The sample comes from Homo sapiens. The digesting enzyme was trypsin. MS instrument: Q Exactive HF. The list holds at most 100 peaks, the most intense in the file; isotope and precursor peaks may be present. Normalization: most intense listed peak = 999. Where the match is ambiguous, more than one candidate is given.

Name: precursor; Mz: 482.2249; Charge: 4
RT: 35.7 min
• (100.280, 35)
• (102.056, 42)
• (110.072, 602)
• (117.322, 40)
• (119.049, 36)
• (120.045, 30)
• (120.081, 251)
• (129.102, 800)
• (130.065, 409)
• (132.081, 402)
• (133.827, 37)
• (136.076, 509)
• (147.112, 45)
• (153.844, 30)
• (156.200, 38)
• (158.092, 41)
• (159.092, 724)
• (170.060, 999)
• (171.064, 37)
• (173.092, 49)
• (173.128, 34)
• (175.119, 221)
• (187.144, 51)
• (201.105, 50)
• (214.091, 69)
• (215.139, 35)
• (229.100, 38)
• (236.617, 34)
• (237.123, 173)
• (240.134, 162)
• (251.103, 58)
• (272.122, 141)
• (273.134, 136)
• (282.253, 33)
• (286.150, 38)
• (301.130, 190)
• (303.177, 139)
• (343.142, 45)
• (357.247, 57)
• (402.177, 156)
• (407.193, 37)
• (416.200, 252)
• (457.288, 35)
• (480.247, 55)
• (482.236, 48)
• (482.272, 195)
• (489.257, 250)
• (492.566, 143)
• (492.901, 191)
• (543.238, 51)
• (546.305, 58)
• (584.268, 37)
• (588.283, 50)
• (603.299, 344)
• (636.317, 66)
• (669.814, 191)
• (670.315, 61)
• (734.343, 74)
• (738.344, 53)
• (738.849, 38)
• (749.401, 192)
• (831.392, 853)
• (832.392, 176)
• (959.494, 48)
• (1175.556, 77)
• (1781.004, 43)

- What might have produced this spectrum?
  WTYHYSEKPMNWQR, firm

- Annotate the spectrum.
  102.056	imm(E)
110.072	imm(H)
136.076	imm(Y)
158.092	y1-NH3+
159.092	imm(W)
175.119	y1+
201.105	int. PM-CO
229.100	int. PM
236.617	y3-NH3++
251.103	int. YS
273.134	int. YH-CO
286.150	y2-NH3+
301.130	int. YH
303.177	y2+
343.142	int. PMN
402.177	int. TYH
416.200	y6++
480.247	y7++
489.257	y3+
492.566	y11+++
492.901	y11+++ iso1
588.283	y9++
603.299	y4+
669.814	y10++
670.315	y10++ iso1
734.343	y5+
738.344	y11++
738.849	y11++ iso1
831.392	y6+
832.392	y6+ iso1
959.494	y7+
1175.556	y9+